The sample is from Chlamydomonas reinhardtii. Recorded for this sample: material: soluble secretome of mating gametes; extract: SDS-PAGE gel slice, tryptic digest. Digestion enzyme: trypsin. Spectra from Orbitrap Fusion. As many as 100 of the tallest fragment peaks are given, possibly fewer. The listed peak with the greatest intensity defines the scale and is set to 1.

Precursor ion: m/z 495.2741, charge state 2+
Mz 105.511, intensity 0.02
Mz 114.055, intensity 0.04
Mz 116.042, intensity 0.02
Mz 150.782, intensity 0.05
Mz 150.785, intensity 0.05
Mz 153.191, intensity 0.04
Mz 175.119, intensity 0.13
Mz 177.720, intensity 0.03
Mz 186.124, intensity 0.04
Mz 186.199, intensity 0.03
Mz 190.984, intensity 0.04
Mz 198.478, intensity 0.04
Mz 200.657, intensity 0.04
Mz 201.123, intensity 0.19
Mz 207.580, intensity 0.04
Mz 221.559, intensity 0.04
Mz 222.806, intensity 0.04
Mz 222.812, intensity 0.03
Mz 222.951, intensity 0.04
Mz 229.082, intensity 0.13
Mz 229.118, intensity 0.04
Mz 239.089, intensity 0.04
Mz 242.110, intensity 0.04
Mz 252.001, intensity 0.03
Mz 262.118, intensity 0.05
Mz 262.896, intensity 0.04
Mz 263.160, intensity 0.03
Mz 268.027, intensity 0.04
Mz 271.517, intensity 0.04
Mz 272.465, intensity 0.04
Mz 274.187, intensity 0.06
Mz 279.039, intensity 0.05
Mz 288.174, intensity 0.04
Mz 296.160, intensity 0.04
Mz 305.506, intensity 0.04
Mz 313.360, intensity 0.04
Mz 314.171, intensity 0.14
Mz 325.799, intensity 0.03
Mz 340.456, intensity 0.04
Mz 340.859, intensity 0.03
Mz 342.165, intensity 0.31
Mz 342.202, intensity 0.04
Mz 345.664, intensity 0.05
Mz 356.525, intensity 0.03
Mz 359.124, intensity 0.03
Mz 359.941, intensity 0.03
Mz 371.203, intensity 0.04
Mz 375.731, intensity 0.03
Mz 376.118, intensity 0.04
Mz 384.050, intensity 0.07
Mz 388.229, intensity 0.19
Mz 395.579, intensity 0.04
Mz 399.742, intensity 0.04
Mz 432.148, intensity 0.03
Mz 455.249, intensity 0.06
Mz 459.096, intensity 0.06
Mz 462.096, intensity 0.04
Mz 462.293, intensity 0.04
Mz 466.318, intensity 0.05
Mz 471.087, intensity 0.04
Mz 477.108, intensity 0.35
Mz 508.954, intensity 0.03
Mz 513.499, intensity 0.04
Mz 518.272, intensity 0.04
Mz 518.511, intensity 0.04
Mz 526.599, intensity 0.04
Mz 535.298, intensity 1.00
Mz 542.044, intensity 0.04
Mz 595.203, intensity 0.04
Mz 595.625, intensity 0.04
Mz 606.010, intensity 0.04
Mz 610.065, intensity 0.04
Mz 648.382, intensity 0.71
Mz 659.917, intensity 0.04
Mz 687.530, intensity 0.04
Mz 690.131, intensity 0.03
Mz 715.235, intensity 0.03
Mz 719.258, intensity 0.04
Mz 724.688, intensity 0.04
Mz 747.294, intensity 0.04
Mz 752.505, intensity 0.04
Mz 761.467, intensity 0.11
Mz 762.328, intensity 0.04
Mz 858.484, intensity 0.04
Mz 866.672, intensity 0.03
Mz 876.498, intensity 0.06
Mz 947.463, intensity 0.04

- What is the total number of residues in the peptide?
  Number of residues: 8.

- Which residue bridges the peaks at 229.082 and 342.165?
  The residue mass of leucine or isoleucine (L/I) is 113.084, which matches the gap of 113.083.

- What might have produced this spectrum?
  [Acetyl]-ADLLFNVR (confidence 0.99)

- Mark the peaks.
  175.12: y1 +R
274.19: y2 +V
388.23: y3 +N
535.30: y4 +F
648.38: y5 +L
761.47: y6 +L
876.50: y7 +D
114.06: b1 +[Acetyl]-A
229.08: b2 +D
342.17: b3 +L
455.25: b4 +L
371.20: y3-NH3
518.27: y4-NH3
858.48: y7-H2O
314.17: a3
201.12: internal DL-CO
229.12: internal DL
262.12: internal FN
342.20: internal DLL

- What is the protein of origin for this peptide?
  Coatomer subunit epsilon (CHLRE_13g592450v5, A8IWB5), residues 2 to 9.

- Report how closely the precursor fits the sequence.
  The m/z calculates to 495.2744, so the error is -0.5 ppm.